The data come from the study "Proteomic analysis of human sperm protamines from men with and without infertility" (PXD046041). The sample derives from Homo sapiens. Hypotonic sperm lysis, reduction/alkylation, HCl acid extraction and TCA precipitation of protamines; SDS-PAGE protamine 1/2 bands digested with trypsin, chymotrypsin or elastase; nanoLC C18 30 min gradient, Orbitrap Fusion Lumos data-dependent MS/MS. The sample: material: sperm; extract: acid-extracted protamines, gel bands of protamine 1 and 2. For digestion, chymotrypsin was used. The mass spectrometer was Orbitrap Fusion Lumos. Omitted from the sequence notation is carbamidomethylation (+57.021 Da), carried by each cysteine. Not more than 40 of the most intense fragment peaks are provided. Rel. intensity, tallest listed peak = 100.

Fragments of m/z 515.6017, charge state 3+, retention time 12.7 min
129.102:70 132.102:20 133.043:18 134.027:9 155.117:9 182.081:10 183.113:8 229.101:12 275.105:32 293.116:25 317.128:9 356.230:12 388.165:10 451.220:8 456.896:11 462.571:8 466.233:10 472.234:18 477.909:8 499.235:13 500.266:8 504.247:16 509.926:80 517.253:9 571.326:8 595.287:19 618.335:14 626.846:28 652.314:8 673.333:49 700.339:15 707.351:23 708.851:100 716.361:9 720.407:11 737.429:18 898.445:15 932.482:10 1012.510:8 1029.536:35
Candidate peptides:
1. KAGVCPPKKSAQ[Deamidated]CL (confidence 0.80)
2. something unlisted (confidence 0.20)
Precursor neutral mass: 1543.783 Da
Assigned peaks: 132.102 -> y1; 133.043 -> imm. C(cam); 183.113 -> b2-NH3; 317.128 -> internal-GVC; 356.230 -> b4; 388.165 -> internal-AGVC; 499.235 -> b5-NH3; 509.926 -> precursor-NH3 3+; 595.287 -> y10 2+; 618.335 -> b12-H2O 2+; 673.333 -> y12 2+; 700.339 -> y13-NH3 2+; 708.851 -> y13 2+; 932.482 -> y8; 1012.510 -> y9-NH3; 1029.536 -> y9